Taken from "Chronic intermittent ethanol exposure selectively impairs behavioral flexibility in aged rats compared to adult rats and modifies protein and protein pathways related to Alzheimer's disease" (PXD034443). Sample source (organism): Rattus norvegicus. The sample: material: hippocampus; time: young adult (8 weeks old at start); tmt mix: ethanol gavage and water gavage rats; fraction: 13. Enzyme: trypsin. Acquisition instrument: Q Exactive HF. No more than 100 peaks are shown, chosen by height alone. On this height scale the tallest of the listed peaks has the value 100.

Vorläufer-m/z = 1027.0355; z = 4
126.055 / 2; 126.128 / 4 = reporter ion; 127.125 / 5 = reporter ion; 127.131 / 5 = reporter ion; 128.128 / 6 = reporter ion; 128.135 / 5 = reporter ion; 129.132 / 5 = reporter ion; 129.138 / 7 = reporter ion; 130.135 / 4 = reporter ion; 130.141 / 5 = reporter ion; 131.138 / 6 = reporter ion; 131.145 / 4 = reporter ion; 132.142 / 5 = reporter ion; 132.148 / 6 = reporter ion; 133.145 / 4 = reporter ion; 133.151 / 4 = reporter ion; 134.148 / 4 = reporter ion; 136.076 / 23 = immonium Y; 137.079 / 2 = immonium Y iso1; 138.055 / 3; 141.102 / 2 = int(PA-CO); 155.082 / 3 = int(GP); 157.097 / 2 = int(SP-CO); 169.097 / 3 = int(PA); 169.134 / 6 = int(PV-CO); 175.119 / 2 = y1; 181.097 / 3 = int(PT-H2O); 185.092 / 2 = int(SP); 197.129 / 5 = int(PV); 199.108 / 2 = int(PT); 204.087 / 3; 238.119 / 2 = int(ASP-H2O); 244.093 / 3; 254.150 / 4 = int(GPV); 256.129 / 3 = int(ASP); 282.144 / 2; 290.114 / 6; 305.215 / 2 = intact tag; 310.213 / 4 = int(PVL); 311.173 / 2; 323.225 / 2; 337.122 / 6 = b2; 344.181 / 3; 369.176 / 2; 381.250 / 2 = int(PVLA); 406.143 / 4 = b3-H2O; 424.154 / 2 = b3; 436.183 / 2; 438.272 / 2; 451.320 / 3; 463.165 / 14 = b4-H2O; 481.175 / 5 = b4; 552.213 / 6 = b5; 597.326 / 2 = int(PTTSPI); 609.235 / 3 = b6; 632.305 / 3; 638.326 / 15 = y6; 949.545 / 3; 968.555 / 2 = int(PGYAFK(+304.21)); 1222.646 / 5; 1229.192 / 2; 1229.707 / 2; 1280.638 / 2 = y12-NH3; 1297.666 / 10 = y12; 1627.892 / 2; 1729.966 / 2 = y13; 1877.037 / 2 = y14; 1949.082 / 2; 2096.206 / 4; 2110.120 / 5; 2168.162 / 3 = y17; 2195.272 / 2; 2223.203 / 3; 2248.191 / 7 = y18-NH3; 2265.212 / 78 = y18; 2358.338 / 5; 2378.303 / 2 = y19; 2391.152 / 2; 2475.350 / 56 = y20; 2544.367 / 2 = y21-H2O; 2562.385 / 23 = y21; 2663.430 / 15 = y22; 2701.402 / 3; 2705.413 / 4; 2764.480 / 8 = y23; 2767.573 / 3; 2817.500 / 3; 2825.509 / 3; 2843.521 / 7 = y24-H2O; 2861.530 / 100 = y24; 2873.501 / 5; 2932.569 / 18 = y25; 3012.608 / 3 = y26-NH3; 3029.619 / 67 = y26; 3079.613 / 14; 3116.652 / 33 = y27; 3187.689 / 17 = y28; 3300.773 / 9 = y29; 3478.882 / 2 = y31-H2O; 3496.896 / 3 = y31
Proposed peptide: (+42.01)-MYSGAGPVLASPAPTTSPIPGYAFK(+304.21)PPPRPDFGTTGR (99%)
Modified residues: acetylation on the N-terminus and a TMTpro tag on K25; Chemical formula: C182[13C]7H287N45[15N]2O53S; Monoisotopic mass: 4104.1104 Da; Precursor error: +0.6 ppm; Intensity explained: 86%; Backbone bonds with an ion: 23 of 36; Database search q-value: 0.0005; Precursor neutral mass: 4104.113 Da